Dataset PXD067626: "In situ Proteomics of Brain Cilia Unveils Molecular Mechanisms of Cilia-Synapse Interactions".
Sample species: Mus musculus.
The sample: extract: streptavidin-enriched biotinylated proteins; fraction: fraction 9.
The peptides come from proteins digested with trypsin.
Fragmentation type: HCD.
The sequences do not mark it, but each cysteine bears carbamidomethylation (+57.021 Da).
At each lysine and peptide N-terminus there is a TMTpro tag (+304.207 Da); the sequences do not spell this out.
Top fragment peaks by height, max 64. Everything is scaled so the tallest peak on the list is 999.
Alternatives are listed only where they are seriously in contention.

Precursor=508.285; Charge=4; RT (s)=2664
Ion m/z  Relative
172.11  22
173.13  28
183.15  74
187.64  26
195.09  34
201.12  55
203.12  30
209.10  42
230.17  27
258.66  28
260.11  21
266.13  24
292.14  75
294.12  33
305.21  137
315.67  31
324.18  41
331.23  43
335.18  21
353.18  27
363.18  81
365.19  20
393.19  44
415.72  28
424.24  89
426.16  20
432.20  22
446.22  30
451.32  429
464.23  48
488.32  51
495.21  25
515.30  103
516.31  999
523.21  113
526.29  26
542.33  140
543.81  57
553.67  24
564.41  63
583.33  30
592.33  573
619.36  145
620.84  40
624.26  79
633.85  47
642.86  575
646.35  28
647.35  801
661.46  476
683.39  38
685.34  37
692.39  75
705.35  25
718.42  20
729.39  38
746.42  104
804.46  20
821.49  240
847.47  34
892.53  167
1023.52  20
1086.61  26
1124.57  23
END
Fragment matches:
- 451.32: y(1) +K
- 564.41: y(2) +I
- 661.46: y(3) +P
- 331.23: y(3)(2+)
- 821.49: y(4) +C
- 892.53: y(5) +A
- 515.30: y(6)(2+) +H
- 1086.61: y(7) +G
- 543.81: y(7)(2+)
- 592.33: y(8)(2+) +P
- 642.86: y(9)(2+) +T
- 692.39: y(10)(2+) +V
- 516.31: b(2) +PN
- 647.35: b(3) +M
- 746.42: b(4) +V
- 847.47: b(5) +T
- 685.34: b(10)(2+)
- 804.46: y(4)-17
- 633.85: y(9)-18(2+)
- 683.39: y(10)-18(2+)
- 729.39: b(4)-17
- 488.32: a(2)
- 619.36: a(3)
- 718.42: a(4)
- 173.13: int. VT-28
- 195.09: int. GH
- 201.12: int. VT
- 209.10: int. HA
- 266.13: int. GHA
- 292.14: int. PGH
- 363.18: int. PGHA
- 393.19: int. TPGH
- 426.16: int. GHAC
- 523.21: int. PGHAC
- 305.21: whole tag
Likeliest peptide: PNMVTPGHACPIK
Chance of being right: 99%
Other contenders: n/a
Mods: only the fixed ones | Elemental formula: C77[13C]14H150N20[15N]4O23S2 | Share of listed intensity explained: 84% | Bonds covered: 11 of 12 | Taxon: Mus musculus | Neutral mass: 2029.111 Da | Stretches of unproven order: P1-N2